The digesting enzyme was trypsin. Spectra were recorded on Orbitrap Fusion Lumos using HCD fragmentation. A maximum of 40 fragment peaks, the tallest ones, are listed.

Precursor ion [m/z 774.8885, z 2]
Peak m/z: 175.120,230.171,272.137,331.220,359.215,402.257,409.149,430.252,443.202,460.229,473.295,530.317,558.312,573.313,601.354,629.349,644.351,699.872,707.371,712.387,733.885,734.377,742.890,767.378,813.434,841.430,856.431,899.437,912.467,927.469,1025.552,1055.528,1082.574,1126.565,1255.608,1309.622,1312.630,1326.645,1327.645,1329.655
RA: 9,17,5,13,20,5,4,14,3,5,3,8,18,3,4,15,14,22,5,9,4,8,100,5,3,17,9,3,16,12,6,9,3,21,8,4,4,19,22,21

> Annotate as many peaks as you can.
m/z 175.12: y1
m/z 460.23: y4
m/z 573.31: y5
m/z 644.35: y6
m/z 359.22: b1
m/z 430.25: b2
m/z 558.31: b3
m/z 629.35: b4
m/z 272.14: y2-NH3
m/z 443.20: y4-NH3
m/z 856.43: y8-CH4SO
m/z 927.47: y9-CH4SO
m/z 1055.53: y10-CH4SO
m/z 1126.57: y11-CH4SO
m/z 712.39: b5-CH4SO
m/z 841.43: b6-CH4SO
m/z 912.47: b7-CH4SO
m/z 1025.55: b8-CH4SO
m/z 1082.57: b9-CH4SO
m/z 331.22: a1
m/z 402.26: a2
m/z 530.32: a3
m/z 601.35: a4
m/z 742.89: prec-CH4SO^2+
m/z 230.17: tag ion

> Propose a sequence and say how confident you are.
* (+229.16)-EAQAM(+15.99)EALGNNR	very high, 99%

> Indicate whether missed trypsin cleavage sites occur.
Count: 0.

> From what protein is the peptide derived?
Phage shock protein A, PspA (Dhaf_3317, B8G2I5), residues 72 to 83.

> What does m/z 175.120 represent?
mz=175.120; ion=y1; description=the last residue (R), charge 1+